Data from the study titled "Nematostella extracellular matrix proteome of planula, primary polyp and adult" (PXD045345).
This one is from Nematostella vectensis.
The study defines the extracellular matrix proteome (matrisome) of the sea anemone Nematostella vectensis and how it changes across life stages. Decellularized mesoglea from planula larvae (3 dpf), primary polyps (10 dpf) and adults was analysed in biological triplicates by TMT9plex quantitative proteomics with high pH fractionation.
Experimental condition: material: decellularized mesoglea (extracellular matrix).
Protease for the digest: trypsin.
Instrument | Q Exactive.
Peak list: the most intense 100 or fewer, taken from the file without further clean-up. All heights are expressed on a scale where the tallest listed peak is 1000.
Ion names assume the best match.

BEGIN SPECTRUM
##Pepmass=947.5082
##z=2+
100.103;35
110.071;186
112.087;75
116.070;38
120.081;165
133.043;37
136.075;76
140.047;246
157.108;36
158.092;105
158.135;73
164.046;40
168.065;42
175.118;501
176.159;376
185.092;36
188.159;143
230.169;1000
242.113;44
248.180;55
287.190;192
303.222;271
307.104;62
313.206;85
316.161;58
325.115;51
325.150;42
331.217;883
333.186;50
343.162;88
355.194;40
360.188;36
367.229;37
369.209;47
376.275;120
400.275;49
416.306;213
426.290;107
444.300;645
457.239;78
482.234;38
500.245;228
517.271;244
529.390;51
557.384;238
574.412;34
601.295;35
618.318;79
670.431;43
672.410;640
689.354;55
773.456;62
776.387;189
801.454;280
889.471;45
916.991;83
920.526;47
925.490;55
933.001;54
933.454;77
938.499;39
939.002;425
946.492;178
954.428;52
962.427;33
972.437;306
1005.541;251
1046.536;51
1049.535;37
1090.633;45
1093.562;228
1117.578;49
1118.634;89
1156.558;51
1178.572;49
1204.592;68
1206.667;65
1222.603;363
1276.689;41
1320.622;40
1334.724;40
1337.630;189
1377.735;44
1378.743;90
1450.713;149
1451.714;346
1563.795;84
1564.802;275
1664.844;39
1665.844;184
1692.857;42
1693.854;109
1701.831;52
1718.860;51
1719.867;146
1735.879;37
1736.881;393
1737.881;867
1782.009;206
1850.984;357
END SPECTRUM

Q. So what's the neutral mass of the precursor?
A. 1893.002 Da, the result of (m/z minus 1.00728) times 2.

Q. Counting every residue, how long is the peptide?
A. A total of 16 residues.

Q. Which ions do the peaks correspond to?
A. 230.169: intact tag | 331.217: b1 | 444.300: b2 | 672.410: b4 | 175.118: y1 | 1222.603: y12 | 801.454: b5 | 303.222: a1 | 1005.541: b7 | 517.271: y5 | 557.384: b3 | 1093.562: y11 | 500.245: y5-NH3 | 416.306: a2 | 1337.630: y13 | 776.387: y8 | 120.081: immonium F | 1450.713: y14 | 426.290: b2-H2O | 158.092: y1-NH3 | 1118.634: b8 | 343.162: internal TPSG | 1563.795: y15 | 618.318: y6 | 112.087: immonium R-NH3 | 1204.592: y12-H2O | 773.456: a5 | 316.161: y3-NH3 | 689.354: y7 | 529.390: a3 | 333.186: y3 | 1090.633: a8 | 889.471: y9 | 242.113: internal PSG | 1377.735: b11 | 1276.689: b10 | 938.499: prec-H2O++ | 185.092: internal PS | 157.108: y1-H2O | 601.295: y6-NH3

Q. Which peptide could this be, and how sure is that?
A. (tmt)-TIIDEFGISATPSGTR, probability 0.99